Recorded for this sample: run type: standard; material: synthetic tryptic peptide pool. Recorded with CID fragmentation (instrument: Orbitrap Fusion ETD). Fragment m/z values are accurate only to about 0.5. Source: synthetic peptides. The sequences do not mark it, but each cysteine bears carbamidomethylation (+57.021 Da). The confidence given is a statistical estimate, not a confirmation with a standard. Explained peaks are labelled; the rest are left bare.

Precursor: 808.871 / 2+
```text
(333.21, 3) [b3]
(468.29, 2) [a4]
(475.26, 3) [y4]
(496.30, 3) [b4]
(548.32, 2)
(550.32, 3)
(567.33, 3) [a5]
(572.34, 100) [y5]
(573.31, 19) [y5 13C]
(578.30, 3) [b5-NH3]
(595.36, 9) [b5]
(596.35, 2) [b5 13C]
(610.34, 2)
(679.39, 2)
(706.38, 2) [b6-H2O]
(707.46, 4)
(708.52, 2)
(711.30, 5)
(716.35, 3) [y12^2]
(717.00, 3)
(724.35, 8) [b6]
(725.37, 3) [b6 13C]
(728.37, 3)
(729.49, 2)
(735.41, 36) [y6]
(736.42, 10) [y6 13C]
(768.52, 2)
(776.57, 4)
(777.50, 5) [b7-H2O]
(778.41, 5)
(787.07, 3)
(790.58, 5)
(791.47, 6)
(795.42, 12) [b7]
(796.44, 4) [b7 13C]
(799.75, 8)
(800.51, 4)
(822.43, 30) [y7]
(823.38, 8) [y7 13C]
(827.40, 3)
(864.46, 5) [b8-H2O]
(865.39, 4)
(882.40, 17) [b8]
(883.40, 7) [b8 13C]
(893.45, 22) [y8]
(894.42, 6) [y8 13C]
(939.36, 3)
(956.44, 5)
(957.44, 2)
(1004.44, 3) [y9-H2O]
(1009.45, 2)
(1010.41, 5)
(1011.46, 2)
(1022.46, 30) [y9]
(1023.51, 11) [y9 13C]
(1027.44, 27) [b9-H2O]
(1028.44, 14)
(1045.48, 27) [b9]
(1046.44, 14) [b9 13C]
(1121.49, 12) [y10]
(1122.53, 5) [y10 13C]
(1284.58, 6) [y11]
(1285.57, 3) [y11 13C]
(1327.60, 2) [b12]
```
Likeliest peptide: GQFYVEASYPGQDR (confidence 0.99)
Modified residues: none
Molecular formula: C72H101N19O24
Matched intensity: 82%
Bonds covered: 10 of 13
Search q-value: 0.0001
Neutral mass: 1615.727 Da
Stretches of unproven order: G1-Q2, G11-Q12, D13-R14